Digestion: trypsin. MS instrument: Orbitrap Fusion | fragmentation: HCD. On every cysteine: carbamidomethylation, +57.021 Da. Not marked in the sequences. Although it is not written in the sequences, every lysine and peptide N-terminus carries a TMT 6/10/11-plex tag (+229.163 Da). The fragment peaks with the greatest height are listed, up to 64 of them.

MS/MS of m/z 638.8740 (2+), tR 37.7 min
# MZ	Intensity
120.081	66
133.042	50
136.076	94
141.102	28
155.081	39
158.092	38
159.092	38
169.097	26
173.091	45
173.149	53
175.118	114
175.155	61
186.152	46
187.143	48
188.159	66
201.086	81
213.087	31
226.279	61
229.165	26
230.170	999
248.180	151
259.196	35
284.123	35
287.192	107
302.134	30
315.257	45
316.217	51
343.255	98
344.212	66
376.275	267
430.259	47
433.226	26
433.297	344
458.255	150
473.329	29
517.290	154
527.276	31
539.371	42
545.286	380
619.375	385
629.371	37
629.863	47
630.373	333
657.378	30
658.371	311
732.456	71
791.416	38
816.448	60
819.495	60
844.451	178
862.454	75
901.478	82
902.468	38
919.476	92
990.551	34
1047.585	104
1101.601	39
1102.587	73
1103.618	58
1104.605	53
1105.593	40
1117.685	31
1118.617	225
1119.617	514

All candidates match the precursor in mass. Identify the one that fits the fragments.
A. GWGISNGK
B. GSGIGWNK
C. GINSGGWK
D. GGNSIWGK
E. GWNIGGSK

(D)
Ion matches (b and y): 6 for A, 4 for B, 6 for C, 13 for D and 4 for E.

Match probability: 99%
Assignments: 230.170 [tag ion]; 619.375 [y3]; 545.286 [b4]; 433.297 [y2]; 630.373 [a5]; 658.371 [b5]; 376.275 [y1]; 844.451 [b6]; 517.290 [a4]; 458.255 [b3]; 287.192 [b1]; 901.478 [b7]; 732.456 [y4]; 344.212 [b2]; 819.495 [y5]; 316.217 [a2]; 430.259 [a3]; 629.863 [precursor-18^2]; 159.092 [W immonium]; 259.196 [a1]; 990.551 [y7]; 527.276 [b4-18]